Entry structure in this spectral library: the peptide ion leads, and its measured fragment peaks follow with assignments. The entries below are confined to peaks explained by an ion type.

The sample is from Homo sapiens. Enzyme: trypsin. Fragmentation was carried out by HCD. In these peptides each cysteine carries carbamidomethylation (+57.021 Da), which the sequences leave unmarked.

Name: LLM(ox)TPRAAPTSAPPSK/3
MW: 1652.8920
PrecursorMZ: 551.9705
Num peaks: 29
129.1019 21 y(1)-H2O
130.0855 6 y(1)-NH3
147.1127 17 y(1)
159.0749 4 int. SA
199.1801 72 a(2)
227.1751 28 b(2)
249.0898 7 int. M(ox)T
331.1993 10 y(3)
374.2118 8 b(3)
392.7145 8 y(8)++
410.2406 7 y(4)-H2O
428.2497 61 y(4)
484.2782 3 b(9)++
499.2919 4 y(5)
546.3048 3 prec-NH3+++
569.3146 7 b(11)-H2O++
581.3283 4 y(12)-H2O++
586.3270 9 y(6)
590.3294 13 y(12)++
640.8502 36 y(13)++
669.3682 5 y(7)-H2O
682.3691 23 y(14)-CH4SO++
687.3793 9 y(7)
705.3710 8 y(14)-H2O++
714.3674 100 y(14)++
738.9150 13 y(15)-CH4SO++
770.9122 41 y(15)++
784.4160 13 y(8)
870.5018 7 b(8)
Est. probability: 0.99

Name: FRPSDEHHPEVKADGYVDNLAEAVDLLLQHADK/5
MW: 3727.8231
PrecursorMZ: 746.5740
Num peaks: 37
110.0715 22 Imm-H
262.1401 13 y(2)
333.1772 14 y(3)
469.2771 18 y(8)++
470.2366 29 y(4)
503.7288 80 b(8)++
526.7910 15 y(9)++
549.2626 27 b(14)+++
576.3244 15 y(10)++
598.2950 33 y(5)
603.2886 32 b(5)
611.8445 14 y(11)++
622.6251 24 b(16)+++
655.6474 34 b(17)+++
676.3674 22 y(12)++
693.9905 25 b(18)+++
711.3801 66 y(6)
732.0054 51 b(19)+++
742.9719 20 prec-H2O^5
743.1721 58 prec-NH3^5
743.3719 73 prec-NH3^5 isotope
743.5717 85 prec-NH3^5 2nd isotope
743.7717 69 prec-NH3^5 3rd isotope
769.6993 45 b(20)+++
793.3785 44 b(21)+++
824.4635 45 y(7)
836.3932 60 b(22)+++
836.7274 100 b(22)+++ isotope
860.0714 56 b(23)+++
869.3926 33 b(7)
882.9627 47 y(16)++
908.4709 63 y(25)+++
931.4374 69 b(25)+++
937.5505 21 y(8)
969.1320 15 b(26)+++
1052.5757 55 y(9)
1151.6445 14 y(10)
Est. probability: 0.99